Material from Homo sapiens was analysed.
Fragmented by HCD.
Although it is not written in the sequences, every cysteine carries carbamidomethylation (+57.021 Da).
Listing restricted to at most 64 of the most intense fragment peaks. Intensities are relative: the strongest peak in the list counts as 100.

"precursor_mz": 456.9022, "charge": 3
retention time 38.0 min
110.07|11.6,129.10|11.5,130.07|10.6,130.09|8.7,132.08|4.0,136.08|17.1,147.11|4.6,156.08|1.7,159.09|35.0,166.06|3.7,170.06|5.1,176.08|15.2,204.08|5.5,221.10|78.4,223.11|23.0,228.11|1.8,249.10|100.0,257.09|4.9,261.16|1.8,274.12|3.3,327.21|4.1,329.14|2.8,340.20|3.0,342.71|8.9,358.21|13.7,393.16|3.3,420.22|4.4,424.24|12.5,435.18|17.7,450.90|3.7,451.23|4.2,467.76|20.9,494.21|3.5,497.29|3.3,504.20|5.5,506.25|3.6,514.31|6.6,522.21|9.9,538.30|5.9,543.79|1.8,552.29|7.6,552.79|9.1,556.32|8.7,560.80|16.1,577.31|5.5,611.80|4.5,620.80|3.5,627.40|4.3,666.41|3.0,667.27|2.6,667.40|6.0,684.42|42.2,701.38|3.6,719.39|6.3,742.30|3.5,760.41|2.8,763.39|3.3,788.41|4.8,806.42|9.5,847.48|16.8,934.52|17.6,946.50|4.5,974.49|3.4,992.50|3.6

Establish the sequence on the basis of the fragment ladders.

The precursor m/z of 456.9022 at charge 3+ translates to a neutral mass of 1367.685 Da.

In the y series, reading runs from the C-terminus and begins at water plus a proton (19.018):
y1 147.11: +128.09 = K
y? 261.16: +114.05 = tentatively N, or G + G
y? 358.21: +97.05 = P
y? 514.31: +156.10 = R
y? 627.40: +113.09 = L/I
y? 684.42: +57.02 = G
y? 847.48: +163.06 = Y
y? 934.52: +87.04 = S
From the last y ion to the whole peptide (MH+): 434.17 = an unread stretch

Series: b; read from: N-terminus; start: a proton (1.007):
b2 249.10: +248.09 = possibly M(+15.99) + T
b3 435.18: +186.08 = W
b4 522.21: +87.03 = S
b6 742.30: +220.09 = possibly G + Y

That gives [248.09 Da]WSYGLRP[114.05 Da]K; these steps do not settle the rest. Leu and Ile weigh the same, so both are written L.

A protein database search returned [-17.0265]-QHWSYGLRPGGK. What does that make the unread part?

- [-17.0265]-QH: calculated 248.091, observed 248.09
- GG: calculated 114.043, observed 114.05
Peptide mass: 1367.673 Da (calculated).

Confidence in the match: 99%
What each peak is: 147.11: y1 +K, 261.16: y3 +GG, 358.21: y4 +P, 514.31: y5 +R, 627.40: y6 +L, 684.42: y7 +G, 342.71: y7 2+, 847.48: y8 +Y, 424.24: y8 2+, 934.52: y9 +S, 467.76: y9 2+, 560.80: y10 2+ +W, 249.10: b2 +[-17.0265]-QH, 435.18: b3 +W, 522.21: b4 +S, 742.30: b6 +YG, 506.25: b8 2+ +LR, 611.80: b11 2+ +PGG, 129.10: y1-H2O, 130.09: y1-NH3, 340.20: y4-H2O, 497.29: y5-NH3, 667.40: y7-NH3, 552.29: y10-NH3 2+, 504.20: b4-H2O, 667.27: b5-H2O, 221.10: a2, 494.21: a4, 450.90: precursor-H2O 3+, 451.23: precursor-NH3 3+, 274.12: int. WS, 327.21: int. GLR, 110.07: imm H, 136.08: imm Y, 159.09: imm W, 552.79: y10-NH3 2+ isotope